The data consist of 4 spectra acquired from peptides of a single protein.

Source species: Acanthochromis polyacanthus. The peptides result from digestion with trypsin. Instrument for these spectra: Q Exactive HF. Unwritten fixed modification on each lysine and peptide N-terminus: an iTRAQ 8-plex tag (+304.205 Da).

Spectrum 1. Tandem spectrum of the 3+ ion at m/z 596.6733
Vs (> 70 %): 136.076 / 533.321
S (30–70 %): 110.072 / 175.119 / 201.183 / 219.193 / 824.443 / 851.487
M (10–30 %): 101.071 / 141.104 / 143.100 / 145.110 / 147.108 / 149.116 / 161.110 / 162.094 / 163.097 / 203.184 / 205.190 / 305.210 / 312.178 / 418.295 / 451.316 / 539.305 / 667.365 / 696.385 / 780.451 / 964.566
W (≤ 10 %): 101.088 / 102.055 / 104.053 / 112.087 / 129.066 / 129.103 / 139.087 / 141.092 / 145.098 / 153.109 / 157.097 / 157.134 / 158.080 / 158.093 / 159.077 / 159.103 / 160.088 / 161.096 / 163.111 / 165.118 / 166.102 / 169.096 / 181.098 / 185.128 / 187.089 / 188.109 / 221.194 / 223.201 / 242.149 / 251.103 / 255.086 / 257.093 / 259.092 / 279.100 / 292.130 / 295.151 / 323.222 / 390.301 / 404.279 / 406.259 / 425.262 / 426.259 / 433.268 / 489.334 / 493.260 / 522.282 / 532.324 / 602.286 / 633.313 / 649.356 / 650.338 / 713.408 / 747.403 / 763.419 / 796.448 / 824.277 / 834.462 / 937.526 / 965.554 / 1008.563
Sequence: LDYQIALQNLHR
ID confidence: high, 99%
Explained peaks: 175.119 is y1 +R; 312.178 is y2 +H; 425.262 is y3 +L; 539.305 is y4 +N; 667.365 is y5 +Q; 780.451 is y6 +L; 851.487 is y7 +A; 964.566 is y8 +I; 418.295 is b1 +L; 533.321 is b2 +D; 696.385 is b3 +Y; 824.443 is b4 +Q; 937.526 is b5 +I; 1008.563 is b6 +A; 158.093 is y1-NH3; 295.151 is y2-NH3; 522.282 is y4-NH3; 650.338 is y5-NH3; 763.419 is y6-NH3; 834.462 is y7-NH3; 390.301 is a1; 796.448 is a4; 157.134 is internal IA-CO; 185.128 is internal IA; 242.149 is internal QI; 251.103 is internal DY-CO; 279.100 is internal DY; 292.130 is internal YQ; 101.071 is imm Q; 110.072 is imm H; 112.087 is imm R-NH3; 136.076 is imm Y; 305.210 is whole tag

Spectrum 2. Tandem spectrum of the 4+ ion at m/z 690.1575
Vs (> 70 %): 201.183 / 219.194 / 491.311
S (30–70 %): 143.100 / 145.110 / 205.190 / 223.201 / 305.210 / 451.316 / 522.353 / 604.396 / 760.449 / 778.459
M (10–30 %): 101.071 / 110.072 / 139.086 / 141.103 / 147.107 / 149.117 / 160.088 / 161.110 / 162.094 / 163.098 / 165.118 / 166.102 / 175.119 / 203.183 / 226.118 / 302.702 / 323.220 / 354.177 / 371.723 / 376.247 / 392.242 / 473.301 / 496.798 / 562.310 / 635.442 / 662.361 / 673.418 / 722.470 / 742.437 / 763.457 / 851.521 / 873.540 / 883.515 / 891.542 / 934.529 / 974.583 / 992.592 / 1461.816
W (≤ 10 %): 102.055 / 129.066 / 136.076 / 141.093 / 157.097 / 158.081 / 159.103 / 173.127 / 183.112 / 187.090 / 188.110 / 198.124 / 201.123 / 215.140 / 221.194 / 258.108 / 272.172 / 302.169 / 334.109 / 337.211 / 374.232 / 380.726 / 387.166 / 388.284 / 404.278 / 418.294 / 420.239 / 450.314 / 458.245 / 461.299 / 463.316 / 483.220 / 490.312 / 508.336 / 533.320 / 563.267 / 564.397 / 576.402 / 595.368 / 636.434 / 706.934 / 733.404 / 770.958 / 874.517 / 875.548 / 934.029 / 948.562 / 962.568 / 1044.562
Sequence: SVISSITPQQEKESIAK
ID confidence: high, 99%
Explained peaks: 451.316 is y1 +K; 522.353 is y2 +A; 635.442 is y3 +I; 722.470 is y4 +S; 851.521 is y5 +E; 706.934 is y7++ +EK; 770.958 is y8++ +Q; 883.515 is y10++ +PQ; 934.029 is y11++ +T; 392.242 is b1 +S; 491.311 is b2 +V; 604.396 is b3 +I; 778.459 is b5 +SS; 891.542 is b6 +I; 992.592 is b7 +T; 874.517 is y10-H2O++; 473.301 is b2-H2O; 673.418 is b4-H2O; 760.449 is b5-H2O; 873.540 is b6-H2O; 974.583 is b7-H2O; 463.316 is a2; 576.402 is a3; 302.169 is internal SIT; 354.177 is internal PQQ; 483.220 is internal PQQE; 1044.562 is internal PQQEKE; 101.071 is imm Q; 102.055 is imm E; 305.210 is whole tag; 934.529 is y11++ isotope

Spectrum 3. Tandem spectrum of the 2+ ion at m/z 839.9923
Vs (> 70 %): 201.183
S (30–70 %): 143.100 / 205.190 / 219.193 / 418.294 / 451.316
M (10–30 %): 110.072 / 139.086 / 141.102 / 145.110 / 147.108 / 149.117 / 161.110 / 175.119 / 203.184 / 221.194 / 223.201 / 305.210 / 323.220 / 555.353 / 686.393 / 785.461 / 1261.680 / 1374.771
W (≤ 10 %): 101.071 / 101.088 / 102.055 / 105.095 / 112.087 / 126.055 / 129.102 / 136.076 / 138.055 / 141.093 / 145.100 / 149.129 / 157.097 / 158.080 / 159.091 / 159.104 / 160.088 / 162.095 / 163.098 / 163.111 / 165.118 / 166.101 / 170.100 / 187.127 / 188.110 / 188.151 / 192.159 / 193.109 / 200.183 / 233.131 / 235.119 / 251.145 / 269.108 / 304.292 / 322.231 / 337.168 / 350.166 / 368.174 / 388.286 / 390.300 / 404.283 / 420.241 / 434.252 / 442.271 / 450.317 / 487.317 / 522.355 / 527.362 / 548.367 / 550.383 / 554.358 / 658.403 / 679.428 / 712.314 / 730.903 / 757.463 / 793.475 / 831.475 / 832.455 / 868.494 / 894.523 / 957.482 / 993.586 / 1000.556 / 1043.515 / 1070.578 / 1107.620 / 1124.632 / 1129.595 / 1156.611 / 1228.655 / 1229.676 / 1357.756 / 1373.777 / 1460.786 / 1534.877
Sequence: LHMVTNEVK
ID confidence: high, 99%
Explained peaks: 451.316 is y1 +K; 550.383 is y2 +V; 679.428 is y3 +E; 793.475 is y4 +N; 894.523 is y5 +T; 993.586 is y6 +V; 1124.632 is y7 +M; 1261.680 is y8 +H; 418.294 is b1 +L; 555.353 is b2 +H; 686.393 is b3 +M; 785.461 is b4 +V; 1000.556 is b6 +TN; 1129.595 is b7 +E; 1228.655 is b8 +V; 868.494 is b5-H2O; 390.300 is a1; 527.362 is a2; 658.403 is a3; 757.463 is a4; 831.475 is parent-NH3++; 368.174 is internal HMV; 102.055 is imm E; 110.072 is imm H; 305.210 is whole tag

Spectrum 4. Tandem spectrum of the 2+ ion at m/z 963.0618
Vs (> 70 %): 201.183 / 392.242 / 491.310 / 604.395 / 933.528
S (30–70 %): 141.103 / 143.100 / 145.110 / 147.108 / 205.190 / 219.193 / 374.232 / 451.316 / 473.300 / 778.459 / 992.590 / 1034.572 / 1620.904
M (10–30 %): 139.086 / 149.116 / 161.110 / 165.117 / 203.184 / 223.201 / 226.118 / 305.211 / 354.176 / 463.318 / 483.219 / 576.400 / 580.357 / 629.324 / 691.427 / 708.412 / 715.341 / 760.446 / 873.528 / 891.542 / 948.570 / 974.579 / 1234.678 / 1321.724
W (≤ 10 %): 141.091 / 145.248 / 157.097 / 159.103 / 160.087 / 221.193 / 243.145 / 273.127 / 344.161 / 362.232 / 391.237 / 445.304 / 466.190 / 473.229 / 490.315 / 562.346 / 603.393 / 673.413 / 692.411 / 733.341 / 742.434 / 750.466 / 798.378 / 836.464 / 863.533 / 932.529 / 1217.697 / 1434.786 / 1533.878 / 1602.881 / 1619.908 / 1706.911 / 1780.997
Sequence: SVISSITPQQEK
ID confidence: high, 99%
Explained peaks: 451.316 is y1 +K; 580.357 is y2 +E; 708.412 is y3 +Q; 836.464 is y4 +Q; 933.528 is y5 +P; 1034.572 is y6 +T; 1234.678 is y8 +SI; 1321.724 is y9 +S; 1434.786 is y10 +I; 1533.878 is y11 +V; 392.242 is b1 +S; 491.310 is b2 +V; 604.395 is b3 +I; 691.427 is b4 +S; 778.459 is b5 +S; 891.542 is b6 +I; 992.590 is b7 +T; 1217.697 is b9 +PQ; 562.346 is y2-H2O; 473.300 is b2-H2O; 673.413 is b4-H2O; 760.446 is b5-H2O; 873.528 is b6-H2O; 974.579 is b7-H2O; 463.318 is a2; 576.400 is a3; 750.466 is a5; 226.118 is internal PQ; 354.176 is internal PQQ; 483.219 is internal PQQE; 305.211 is whole tag

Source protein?
ATP synthase subunit b (A0A3Q1FXG5).

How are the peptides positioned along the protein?
LHMVTNEVK (182-190), LDYQIALQNLHR (193-204), SVISSITPQQEK (218-229), SVISSITPQQEKESIAK (218-234).

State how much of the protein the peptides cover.
Coverage by residue: 38 of 252 (15%).